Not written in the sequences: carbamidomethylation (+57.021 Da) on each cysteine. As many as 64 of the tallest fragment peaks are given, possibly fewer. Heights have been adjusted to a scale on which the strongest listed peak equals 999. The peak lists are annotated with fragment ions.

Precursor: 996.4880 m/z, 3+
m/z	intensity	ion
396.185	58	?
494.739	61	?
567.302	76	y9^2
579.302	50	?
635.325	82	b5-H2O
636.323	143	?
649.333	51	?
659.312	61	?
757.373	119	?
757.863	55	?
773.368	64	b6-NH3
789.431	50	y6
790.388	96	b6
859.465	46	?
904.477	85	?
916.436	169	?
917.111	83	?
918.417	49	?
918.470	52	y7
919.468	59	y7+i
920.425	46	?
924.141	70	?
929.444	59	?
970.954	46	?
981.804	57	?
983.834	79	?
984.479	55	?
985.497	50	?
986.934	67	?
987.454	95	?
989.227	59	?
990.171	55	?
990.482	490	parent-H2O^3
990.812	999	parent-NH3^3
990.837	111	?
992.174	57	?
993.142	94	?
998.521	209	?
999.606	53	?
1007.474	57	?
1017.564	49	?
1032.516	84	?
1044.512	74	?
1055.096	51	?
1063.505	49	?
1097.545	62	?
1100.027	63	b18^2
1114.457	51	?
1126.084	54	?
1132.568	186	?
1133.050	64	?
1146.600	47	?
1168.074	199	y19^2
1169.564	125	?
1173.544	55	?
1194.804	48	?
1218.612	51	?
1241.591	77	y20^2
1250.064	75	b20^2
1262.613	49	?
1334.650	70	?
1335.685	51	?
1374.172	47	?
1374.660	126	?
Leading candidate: QIYTFHIIETDNSEYSKENWLQTK
Posterior probability: 90%
Mods: none
Formula: C135H199N33O44
Theoretical neutral mass: 2986.4349 Da
Error: +2.4 ppm
Intensity explained: 39%
Bond coverage: 7 of 23
Residues whose order the peaks leave open: Q1-T4, I7-Y15, S16-K17, N19-W20, L21-K24

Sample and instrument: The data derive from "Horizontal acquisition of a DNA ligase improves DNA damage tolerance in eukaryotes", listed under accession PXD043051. This one is from Adineta vaga. Sample details: material: whole animal soluble protein extract. The digest was prepared with trypsin. Which instrument? timsTOF Pro.